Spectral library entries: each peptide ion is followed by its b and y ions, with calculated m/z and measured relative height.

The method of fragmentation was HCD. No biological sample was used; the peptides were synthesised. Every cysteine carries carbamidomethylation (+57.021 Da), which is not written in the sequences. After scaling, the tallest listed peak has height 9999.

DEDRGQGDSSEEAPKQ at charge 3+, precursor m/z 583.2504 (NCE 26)
m/z 1376.520 (I=212) b13
m/z 1176.440 (I=565) b11
m/z 1047.397 (I=1614) b10
m/z 990.437 (I=234) y9
m/z 960.365 (I=2383) b9
m/z 875.411 (I=1503) y8
m/z 873.333 (I=3747) b8
m/z 788.378 (I=2722) y7
m/z 758.306 (I=1335) b7
m/z 752.337 (I=3811) y14^2
m/z 737.290 (I=94) b14^2
m/z 701.346 (I=3908) y6
m/z 694.824 (I=286) y13^2
m/z 688.763 (I=694) b13^2
m/z 653.245 (I=1985) b12^2
m/z 588.724 (I=1511) b11^2
m/z 588.262 (I=90) y11^2
m/z 573.226 (I=326) b5
m/z 572.304 (I=8080) y5
m/z 524.202 (I=950) b10^2
m/z 516.205 (I=734) b4
m/z 480.686 (I=2119) b9^2
m/z 443.261 (I=5883) y4
m/z 438.209 (I=747) y8^2
m/z 437.170 (I=2942) b8^2
m/z 394.693 (I=1343) y7^2
m/z 379.657 (I=384) b7^2
m/z 372.224 (I=9999) y3
m/z 360.104 (I=231) b3
m/z 351.177 (I=399) y6^2
m/z 351.146 (I=515) b6^2
m/z 286.656 (I=135) y5^2
m/z 275.171 (I=1418) y2
m/z 245.077 (I=2223) b2
m/z 222.134 (I=159) y4^2
m/z 186.616 (I=366) y3^2
m/z 147.076 (I=1667) y1

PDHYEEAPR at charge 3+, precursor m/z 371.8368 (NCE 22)
m/z 771.294 (I=805) b6
m/z 764.357 (I=1039) y6
m/z 601.294 (I=3466) y5
m/z 513.209 (I=1675) b4
m/z 508.725 (I=6396) y8^2
m/z 472.251 (I=9999) y4
m/z 421.669 (I=1485) b7^2
m/z 386.151 (I=4187) b6^2
m/z 382.682 (I=1611) y6^2
m/z 350.146 (I=4904) b3
m/z 343.209 (I=4990) y3
m/z 321.630 (I=7035) b5^2
m/z 272.172 (I=7358) y2
m/z 257.108 (I=920) b4^2
m/z 175.577 (I=447) b3^2
m/z 175.119 (I=920) y1
m/z 136.589 (I=586) y2^2

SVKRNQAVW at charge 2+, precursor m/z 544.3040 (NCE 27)
m/z 901.500 (I=884) y7
m/z 883.511 (I=2795) b8
m/z 784.442 (I=2042) b7
m/z 773.405 (I=356) y6
m/z 713.405 (I=546) b6
m/z 585.347 (I=147) b5
m/z 500.788 (I=94) y8^2
m/z 471.304 (I=149) b4
m/z 451.254 (I=1064) y7^2
m/z 442.259 (I=9999) b8^2
m/z 392.725 (I=1572) b7^2
m/z 375.203 (I=161) y3
m/z 357.206 (I=261) b6^2
m/z 304.166 (I=1518) y2
m/z 205.097 (I=3020) y1
m/z 187.108 (I=1103) b2

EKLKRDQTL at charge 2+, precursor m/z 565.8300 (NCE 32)
m/z 898.510 (I=566) b7
m/z 873.515 (I=9999) y7
m/z 770.452 (I=1283) b6
m/z 760.431 (I=6054) y6
m/z 632.336 (I=2132) y5
m/z 501.309 (I=3452) y8^2
m/z 500.283 (I=4602) b8^2
m/z 449.759 (I=972) b7^2
m/z 437.261 (I=1564) y7^2
m/z 371.229 (I=1632) b3
m/z 361.208 (I=539) y3
m/z 258.145 (I=1150) b2
m/z 233.150 (I=1132) y2
m/z 132.102 (I=699) y1

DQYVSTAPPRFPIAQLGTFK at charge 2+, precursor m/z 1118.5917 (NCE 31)
m/z 1943.002 (I=663) b18
m/z 1841.954 (I=707) b17
m/z 1784.933 (I=1510) b16
m/z 1730.959 (I=3095) y16
m/z 1671.849 (I=1128) b15
m/z 1643.927 (I=1794) y15
m/z 1543.790 (I=1501) b14
m/z 1542.879 (I=1846) y14
m/z 1472.753 (I=1028) b13
m/z 1471.842 (I=9999) y13
m/z 1374.789 (I=612) y12
m/z 1262.616 (I=1156) b11
m/z 1061.078 (I=4877) y19^2
m/z 997.049 (I=1656) y18^2
m/z 974.567 (I=848) y9
m/z 915.517 (I=1454) y17^2
m/z 865.983 (I=1753) y16^2
m/z 822.467 (I=1126) y15^2
m/z 771.943 (I=1306) y14^2
m/z 764.430 (I=868) y7
m/z 736.425 (I=3469) y13^2
m/z 693.393 (I=539) y6
m/z 565.334 (I=1791) y5
m/z 506.225 (I=2661) b4
m/z 452.250 (I=3022) y4
m/z 407.156 (I=6201) b3
m/z 395.229 (I=915) y3
m/z 294.181 (I=2861) y2
m/z 244.093 (I=6044) b2
m/z 147.113 (I=1395) y1

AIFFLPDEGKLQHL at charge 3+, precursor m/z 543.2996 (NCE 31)
m/z 1149.626 (I=379) y10
m/z 1036.542 (I=3332) y9
m/z 939.489 (I=861) y8
m/z 824.462 (I=488) y7
m/z 722.385 (I=727) y12^2
m/z 648.851 (I=370) y11^2
m/z 575.317 (I=3820) y10^2
m/z 518.775 (I=9999) y9^2
m/z 479.265 (I=273) b4
m/z 470.248 (I=881) y8^2
m/z 332.197 (I=449) b3
m/z 269.161 (I=660) y2
m/z 185.128 (I=2308) b2
m/z 132.102 (I=1369) y1

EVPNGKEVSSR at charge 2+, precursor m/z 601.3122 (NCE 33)
m/z 973.506 (I=2678) y9
m/z 876.453 (I=729) y8
m/z 762.410 (I=1067) y7
m/z 705.389 (I=200) y6
m/z 625.330 (I=94) b6
m/z 577.294 (I=867) y5
m/z 536.791 (I=423) y10^2
m/z 487.257 (I=9999) y9^2
m/z 448.251 (I=390) y4
m/z 438.730 (I=773) y8^2
m/z 381.709 (I=131) y7^2
m/z 353.198 (I=56) y6^2
m/z 349.183 (I=292) y3
m/z 262.151 (I=59) y2
m/z 229.118 (I=305) b2
m/z 175.119 (I=85) y1

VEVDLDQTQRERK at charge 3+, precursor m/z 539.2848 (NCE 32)
m/z 817.464 (I=12) y6
m/z 758.889 (I=3559) y12^2
m/z 694.368 (I=9999) y11^2
m/z 644.834 (I=3374) y10^2
m/z 592.799 (I=15) b10^2
m/z 587.320 (I=2116) y9^2
m/z 530.778 (I=594) y8^2
m/z 473.265 (I=1133) y7^2
m/z 443.214 (I=66) b4
m/z 432.257 (I=32) y3
m/z 328.187 (I=114) b3
m/z 303.214 (I=124) y2
m/z 229.118 (I=2636) b2
m/z 147.113 (I=25) y1

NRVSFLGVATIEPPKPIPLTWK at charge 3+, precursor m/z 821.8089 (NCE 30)
m/z 1305.757 (I=1007) y11
m/z 1287.706 (I=6699) b12
m/z 1176.714 (I=5317) y10
m/z 1158.663 (I=1230) b11
m/z 1079.661 (I=1191) y9
m/z 1045.579 (I=2350) b10
m/z 944.531 (I=2099) b9
m/z 910.525 (I=948) b17^2
m/z 873.494 (I=1980) b8
m/z 854.513 (I=2380) y7
m/z 853.983 (I=494) b16^2
m/z 845.501 (I=551) y15^2
m/z 774.426 (I=2057) b7
m/z 760.448 (I=604) y13^2
m/z 717.404 (I=973) b6
m/z 653.382 (I=420) y11^2
m/z 644.377 (I=3552) y5
m/z 604.320 (I=472) b5
m/z 588.861 (I=9999) y10^2
m/z 540.334 (I=603) y9^2
m/z 523.293 (I=1788) b10^2
m/z 472.769 (I=1207) b9^2
m/z 437.251 (I=1902) b8^2
m/z 434.240 (I=1030) y3
m/z 387.716 (I=441) b7^2
m/z 333.192 (I=2074) y2
m/z 147.113 (I=2444) y1

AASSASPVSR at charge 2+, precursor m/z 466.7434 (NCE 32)
m/z 790.405 (I=9999) y8
m/z 703.373 (I=7333) y7
m/z 616.341 (I=6493) y6
m/z 545.304 (I=8236) y5
m/z 458.272 (I=8964) y4
m/z 352.190 (I=3161) y7^2
m/z 175.119 (I=7211) y1
m/z 143.081 (I=5248) b2